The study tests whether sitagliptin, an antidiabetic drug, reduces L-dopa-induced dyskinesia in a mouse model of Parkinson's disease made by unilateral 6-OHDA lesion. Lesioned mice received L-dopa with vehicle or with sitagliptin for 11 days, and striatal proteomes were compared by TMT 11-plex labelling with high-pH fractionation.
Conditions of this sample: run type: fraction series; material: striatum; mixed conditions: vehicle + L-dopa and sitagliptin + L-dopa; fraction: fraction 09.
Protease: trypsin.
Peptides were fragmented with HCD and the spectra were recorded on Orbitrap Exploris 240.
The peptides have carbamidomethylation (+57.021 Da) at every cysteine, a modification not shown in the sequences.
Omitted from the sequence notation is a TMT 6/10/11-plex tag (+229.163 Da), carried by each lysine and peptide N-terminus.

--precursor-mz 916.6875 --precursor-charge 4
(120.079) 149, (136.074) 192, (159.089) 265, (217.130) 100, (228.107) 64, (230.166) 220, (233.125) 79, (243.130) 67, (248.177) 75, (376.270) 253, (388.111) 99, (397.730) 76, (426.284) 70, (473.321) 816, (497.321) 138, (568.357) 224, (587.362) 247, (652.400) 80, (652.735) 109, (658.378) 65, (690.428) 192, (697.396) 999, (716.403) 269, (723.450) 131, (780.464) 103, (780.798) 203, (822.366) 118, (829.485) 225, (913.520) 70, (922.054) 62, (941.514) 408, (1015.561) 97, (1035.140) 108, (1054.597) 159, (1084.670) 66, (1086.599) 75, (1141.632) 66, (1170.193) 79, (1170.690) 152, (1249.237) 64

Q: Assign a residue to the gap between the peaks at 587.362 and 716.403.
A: The gap comes to 129.041. The residue that fits is glutamate (E), residue mass 129.043.

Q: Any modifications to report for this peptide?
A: Yes. The peptide carries the following: oxidation on M19.

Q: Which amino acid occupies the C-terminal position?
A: The residue is lysine (K).

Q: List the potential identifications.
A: PVAAEPFLSGTSSNYVEEM[+15.9949]YCAWLENPK
Estimated confidence: 99%
Alternative assignments: none in contention

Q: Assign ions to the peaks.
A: 376.27 [y1+], 473.32 [y2+], 587.36 [y3+], 716.40 [y4+], 829.49 [y5+], 1015.56 [y6+], 1086.60 [y7+], 426.28 [b2+], 497.32 [b3+], 568.36 [b4+], 697.40 [b5+], 941.51 [b7+], 1054.60 [b8+], 1141.63 [b9+], 913.52 [a7+], 243.13 [internal-LE], 120.08 [imm(F)], 136.07 [imm(Y)], 159.09 [imm(W)], 230.17 [cleaved tag]

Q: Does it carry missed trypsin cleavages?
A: Zero missed sites.

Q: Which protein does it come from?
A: 2-oxoglutarate dehydrogenase complex component E1 (Ogdh, Q60597), residues 43 to 70.

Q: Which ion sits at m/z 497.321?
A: The signal at m/z 497.321 corresponds to b3+, namely the first 3 residues (PVA), charge 1+.

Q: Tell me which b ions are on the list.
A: b2, b3, b4, b5, b7, b8 and b9.